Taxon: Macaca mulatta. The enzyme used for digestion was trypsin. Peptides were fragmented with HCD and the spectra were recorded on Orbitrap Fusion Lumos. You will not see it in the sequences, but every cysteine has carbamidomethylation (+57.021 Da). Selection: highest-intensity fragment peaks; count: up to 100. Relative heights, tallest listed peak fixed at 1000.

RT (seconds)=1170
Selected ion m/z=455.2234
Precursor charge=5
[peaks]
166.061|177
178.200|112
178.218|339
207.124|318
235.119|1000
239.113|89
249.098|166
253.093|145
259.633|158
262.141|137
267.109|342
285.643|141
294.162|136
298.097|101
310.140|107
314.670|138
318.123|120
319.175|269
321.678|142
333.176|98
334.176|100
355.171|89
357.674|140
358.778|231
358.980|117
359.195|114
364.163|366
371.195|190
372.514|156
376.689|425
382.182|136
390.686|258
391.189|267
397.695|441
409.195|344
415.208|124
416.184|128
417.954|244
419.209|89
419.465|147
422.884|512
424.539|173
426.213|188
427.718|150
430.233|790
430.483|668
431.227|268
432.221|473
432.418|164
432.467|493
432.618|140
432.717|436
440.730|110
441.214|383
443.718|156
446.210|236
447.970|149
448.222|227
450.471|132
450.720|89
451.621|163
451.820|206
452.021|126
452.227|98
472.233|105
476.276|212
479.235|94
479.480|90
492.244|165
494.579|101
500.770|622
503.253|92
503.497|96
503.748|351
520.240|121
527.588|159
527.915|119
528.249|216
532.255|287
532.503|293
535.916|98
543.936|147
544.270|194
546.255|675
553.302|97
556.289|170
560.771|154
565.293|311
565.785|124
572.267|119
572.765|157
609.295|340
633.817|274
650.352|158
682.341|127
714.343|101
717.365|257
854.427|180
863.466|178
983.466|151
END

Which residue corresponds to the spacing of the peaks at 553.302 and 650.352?
For a gap of 97.050, the match is proline (P), with residue mass 97.053.

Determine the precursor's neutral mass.
Computed: 2271.081 Da. Method: (m/z − 1.00728) × 5.

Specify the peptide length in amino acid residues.
19 residues long.

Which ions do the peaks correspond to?
253.093: b2; 262.141: y2; 310.140: int(PPD); 359.195: y3; 364.163: int(PHE); 390.686: b6^2; 391.189: b3-H2O; 409.195: b3; 422.884: y11^3; 431.227: int(HRH); 432.221: y18^5; 432.418: y18^5 iso1; 432.618: y18^5 iso2; 446.210: b7-H2O^2; 451.621: precursor-H2O^5; 451.820: precursor-NH3^5; 452.021: precursor-NH3^5 iso1; 500.770: y9^2; 528.249: b4-H2O; 543.936: y14^3; 544.270: y14^3 iso1; 546.255: b4; 553.302: y5; 556.289: y10-H2O^2; 565.293: y10^2; 572.267: b9^2; 572.765: b9^2 iso1; 633.817: y11^2; 650.352: y6; 682.341: y12^2; 714.343: int(PHEHGR); 863.466: y8

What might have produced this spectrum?
DHRHPHEPHEHGRPPPPDK
Estimated probability: 0.99